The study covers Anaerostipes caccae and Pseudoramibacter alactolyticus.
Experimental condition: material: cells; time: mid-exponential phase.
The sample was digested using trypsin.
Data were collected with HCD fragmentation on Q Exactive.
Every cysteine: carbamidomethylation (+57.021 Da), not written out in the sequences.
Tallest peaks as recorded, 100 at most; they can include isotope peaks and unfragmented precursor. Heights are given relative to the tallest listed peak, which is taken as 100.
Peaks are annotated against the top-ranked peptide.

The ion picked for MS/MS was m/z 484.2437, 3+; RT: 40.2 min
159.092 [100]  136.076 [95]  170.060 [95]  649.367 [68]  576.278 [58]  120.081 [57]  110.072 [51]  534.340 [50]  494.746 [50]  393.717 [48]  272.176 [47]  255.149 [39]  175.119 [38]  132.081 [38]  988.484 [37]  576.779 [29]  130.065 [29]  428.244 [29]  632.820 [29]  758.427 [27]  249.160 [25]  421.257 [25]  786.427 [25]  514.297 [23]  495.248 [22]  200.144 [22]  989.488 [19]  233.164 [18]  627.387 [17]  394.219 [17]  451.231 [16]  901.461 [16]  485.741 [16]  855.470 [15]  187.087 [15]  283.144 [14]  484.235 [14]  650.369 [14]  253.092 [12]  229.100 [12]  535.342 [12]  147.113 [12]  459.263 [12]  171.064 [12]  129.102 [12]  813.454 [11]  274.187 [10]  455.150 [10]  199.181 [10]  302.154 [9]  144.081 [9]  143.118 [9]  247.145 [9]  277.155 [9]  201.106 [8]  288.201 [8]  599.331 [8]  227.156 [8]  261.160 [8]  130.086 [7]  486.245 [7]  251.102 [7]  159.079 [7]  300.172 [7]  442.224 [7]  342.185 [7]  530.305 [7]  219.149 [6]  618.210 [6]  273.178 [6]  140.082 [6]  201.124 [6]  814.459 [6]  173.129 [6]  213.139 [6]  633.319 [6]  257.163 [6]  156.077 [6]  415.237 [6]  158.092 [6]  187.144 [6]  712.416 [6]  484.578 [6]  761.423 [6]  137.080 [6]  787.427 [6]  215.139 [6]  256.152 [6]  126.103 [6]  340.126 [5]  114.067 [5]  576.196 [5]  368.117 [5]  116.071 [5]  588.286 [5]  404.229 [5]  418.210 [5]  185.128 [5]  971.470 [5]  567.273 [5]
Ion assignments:
175.119  y1 +R
274.187  y2 +V
421.257  y3 +F
534.340  y4 +I
649.367  y5 +D
786.427  y6 +H
393.717  y6^2
901.461  y7 +D
451.231  y7^2
988.484  y8 +S
494.746  y8^2
576.278  y9^2 +Y
632.820  y10^2 +L
300.172  b2 +WL
158.092  y1-NH3
257.163  y2-NH3
404.229  y3-NH3
442.224  y7-H2O^2
567.273  y9-H2O^2
272.176  a2
219.149  FV-CO internal
233.164  IF-CO internal
247.145  FV internal
249.160  LY-CO internal
251.102  YS internal
253.092  DH internal
261.160  IF internal
277.155  LY internal
340.126  SDH internal
368.117  DHD internal
455.150  SDHD internal
110.072  immonium H
120.081  immonium F
136.076  immonium Y
159.092  immonium W
137.080  immonium Y 13C
273.178  a2 13C
394.219  y6^2 13C
495.248  y8^2 13C
535.342  y4 13C
576.779  y9^2 13C
633.319  y10^2 13C
650.369  y5 13C
787.427  y6 13C
989.488  y8 13C
Best match: WLYSDHDIFVR (99%)
Mods: none | Formula: C69H95N17O18 | Monoisotopic mass: 1449.7041 Da | Error: +3.6 ppm | Matched intensity: 62% | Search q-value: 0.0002 | Protein match: Hsp90 protein (ANACAC_01070, B0MBQ0) | Position in protein: 22-32 | Observed mass: 1449.709 Da | Stretches of unproven order: none